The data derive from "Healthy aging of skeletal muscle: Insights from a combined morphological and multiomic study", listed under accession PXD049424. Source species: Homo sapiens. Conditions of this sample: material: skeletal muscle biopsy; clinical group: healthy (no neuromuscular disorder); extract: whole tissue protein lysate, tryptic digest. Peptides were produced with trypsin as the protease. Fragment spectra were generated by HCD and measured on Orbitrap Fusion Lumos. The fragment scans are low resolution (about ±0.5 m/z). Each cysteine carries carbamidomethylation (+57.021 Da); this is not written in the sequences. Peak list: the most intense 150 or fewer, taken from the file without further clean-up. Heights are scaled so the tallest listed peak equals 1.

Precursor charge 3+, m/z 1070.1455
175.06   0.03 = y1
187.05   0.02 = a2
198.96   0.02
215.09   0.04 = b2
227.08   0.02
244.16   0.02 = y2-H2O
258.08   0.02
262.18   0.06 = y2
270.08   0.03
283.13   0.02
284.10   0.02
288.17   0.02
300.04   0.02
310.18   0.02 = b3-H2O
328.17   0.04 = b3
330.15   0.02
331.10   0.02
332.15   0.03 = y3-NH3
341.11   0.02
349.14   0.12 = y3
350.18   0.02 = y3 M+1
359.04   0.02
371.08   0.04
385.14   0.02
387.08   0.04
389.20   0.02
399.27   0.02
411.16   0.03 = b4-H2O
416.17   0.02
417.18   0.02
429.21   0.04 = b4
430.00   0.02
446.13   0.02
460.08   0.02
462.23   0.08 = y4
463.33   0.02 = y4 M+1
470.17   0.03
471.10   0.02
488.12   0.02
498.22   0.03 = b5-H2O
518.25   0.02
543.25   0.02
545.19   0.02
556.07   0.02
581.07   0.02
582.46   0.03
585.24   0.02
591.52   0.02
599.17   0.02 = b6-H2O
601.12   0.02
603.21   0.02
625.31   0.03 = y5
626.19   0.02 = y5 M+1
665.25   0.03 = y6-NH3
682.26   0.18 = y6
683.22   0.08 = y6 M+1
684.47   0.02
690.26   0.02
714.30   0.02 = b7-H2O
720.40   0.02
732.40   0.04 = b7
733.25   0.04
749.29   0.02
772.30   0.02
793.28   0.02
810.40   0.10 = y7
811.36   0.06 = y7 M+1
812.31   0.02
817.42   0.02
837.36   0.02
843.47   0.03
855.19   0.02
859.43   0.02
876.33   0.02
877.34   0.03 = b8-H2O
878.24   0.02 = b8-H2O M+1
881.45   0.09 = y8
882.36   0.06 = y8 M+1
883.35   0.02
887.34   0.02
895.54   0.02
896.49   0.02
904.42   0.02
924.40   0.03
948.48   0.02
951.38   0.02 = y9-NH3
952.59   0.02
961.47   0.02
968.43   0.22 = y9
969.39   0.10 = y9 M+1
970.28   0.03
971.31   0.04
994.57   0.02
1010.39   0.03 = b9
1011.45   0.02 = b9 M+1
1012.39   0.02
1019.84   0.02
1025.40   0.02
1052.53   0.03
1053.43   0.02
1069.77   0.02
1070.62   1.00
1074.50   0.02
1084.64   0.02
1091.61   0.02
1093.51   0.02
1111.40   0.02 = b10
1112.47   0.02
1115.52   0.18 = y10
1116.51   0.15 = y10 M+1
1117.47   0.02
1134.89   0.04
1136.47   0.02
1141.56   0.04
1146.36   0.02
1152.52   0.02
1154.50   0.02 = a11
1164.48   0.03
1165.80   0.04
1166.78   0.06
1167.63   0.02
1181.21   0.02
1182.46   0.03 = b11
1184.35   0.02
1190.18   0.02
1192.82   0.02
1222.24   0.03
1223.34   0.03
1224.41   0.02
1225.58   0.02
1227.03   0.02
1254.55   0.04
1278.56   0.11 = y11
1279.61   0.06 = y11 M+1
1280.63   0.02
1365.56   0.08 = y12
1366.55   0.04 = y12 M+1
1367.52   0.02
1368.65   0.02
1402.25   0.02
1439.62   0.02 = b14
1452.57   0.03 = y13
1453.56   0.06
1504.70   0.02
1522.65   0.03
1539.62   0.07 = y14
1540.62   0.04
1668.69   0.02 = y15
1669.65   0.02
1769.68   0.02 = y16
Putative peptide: VDLTSTDYDTAADATESSSYFSAQGYLSSR, probability 99%
PTMs: none
Monoisotopic mass: 3207.4004 Da
Mass error: +4.4 ppm
Cleavages seen: 23 of 29
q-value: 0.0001
Protein match: Obscurin (OBSCN, Q5VST9)
Species: Homo sapiens
Residues the ladder does not order: V1-D2, S5-D7, Y8-D9, A12-A14